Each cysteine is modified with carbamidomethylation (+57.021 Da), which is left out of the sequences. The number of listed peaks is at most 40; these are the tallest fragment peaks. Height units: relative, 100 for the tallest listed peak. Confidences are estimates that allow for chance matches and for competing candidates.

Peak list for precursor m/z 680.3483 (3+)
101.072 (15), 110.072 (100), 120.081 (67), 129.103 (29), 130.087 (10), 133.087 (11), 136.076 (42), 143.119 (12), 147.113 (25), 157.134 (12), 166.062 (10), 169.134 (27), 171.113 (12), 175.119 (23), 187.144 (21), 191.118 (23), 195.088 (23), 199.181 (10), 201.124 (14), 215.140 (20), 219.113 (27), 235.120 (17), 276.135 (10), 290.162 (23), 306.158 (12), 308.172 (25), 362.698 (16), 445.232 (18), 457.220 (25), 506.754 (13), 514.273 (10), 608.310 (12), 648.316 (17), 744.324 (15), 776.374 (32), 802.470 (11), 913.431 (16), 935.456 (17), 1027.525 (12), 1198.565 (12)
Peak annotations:
- y1 +R, 175.119
- y4 +YFY, 648.316
- y5 +Q, 776.374
- y6 +H, 913.431
- y6++, 457.220
- y7++ +V, 506.754
- y9 +AD, 1198.565
- b2 +HG, 195.088
- b3 +I, 308.172
- b4 +H, 445.232
- b10, 1027.525
- b10++, 514.273
- b3-H2O, 290.162
- b6-H2O++, 306.158
- b7-H2O++, 362.698
- internal-GI-CO, 143.119
- internal-GI, 171.113
- internal-SL, 201.124
- internal-HP, 235.120
- Q immonium, 101.072
- H immonium, 110.072
- F immonium, 120.081
- Y immonium, 136.076
Top candidate: HGIHPSLVADVHQYFYR, probability 0.99
Mods: none | Molecular formula: C95H135N27O24 | Precursor mass error: +2.8 ppm | Cleavages seen: 9 of 16 | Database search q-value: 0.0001 | Species: Homo sapiens | Neutral mass: 2038.023 Da | Residues the ladder does not order: H1-G2, P5-V8, A9-D10, Y14-Y16

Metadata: Sample from Homo sapiens. Sample details: strain: U2OS; material: cells; treatment: MG132 (proteasome inhibitor); dose: 10 µM; time: 4 h; medium: DMEM with 10% fetal bovine serum; extract: diGly (K-ε-GG) antibody enrichment; fraction: pool P1. Protease for the digest: trypsin. Fragmentation was carried out by HCD, with Q Exactive as the instrument.